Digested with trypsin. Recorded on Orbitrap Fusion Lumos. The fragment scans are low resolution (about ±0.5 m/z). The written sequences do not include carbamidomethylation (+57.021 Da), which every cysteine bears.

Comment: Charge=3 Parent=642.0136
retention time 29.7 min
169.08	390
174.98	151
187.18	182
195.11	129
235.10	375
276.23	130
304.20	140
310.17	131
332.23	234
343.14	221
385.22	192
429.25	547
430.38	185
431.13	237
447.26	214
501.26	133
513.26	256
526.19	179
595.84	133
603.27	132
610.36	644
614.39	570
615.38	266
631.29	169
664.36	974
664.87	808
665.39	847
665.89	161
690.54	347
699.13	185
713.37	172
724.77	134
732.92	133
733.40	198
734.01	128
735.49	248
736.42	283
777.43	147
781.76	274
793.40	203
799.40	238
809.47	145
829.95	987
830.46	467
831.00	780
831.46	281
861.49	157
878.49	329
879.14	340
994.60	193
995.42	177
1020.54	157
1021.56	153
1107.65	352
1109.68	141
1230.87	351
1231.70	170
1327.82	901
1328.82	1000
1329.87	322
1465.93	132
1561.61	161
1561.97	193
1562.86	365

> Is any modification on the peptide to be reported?
Modifications to report: none.

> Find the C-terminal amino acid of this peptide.
Arginine, i.e. R.

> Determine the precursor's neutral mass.
Computed: 1923.019 Da. Method: (m/z − 1.00728) × 3.

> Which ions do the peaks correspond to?
m/z 174.98: y1 +R
m/z 343.14: y3 +PA
m/z 513.26: y5 +GL
m/z 614.39: y6 +T
m/z 713.37: y7 +V
m/z 431.13: y8^2 +F
m/z 1020.54: y9 +C
m/z 1230.87: y11 +PI
m/z 1327.82: y12 +P
m/z 664.36: y12^2
m/z 732.92: y13^2 +H
m/z 1561.97: y14 +P
m/z 781.76: y14^2
m/z 829.95: y15^2 +P
m/z 878.49: y16^2 +P
m/z 169.08: b2 +AP
m/z 615.38: y6 iso1
m/z 1231.70: y11 iso1

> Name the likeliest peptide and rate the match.
#1 APPPPHPPICFVTGLPAR [confident, 99%]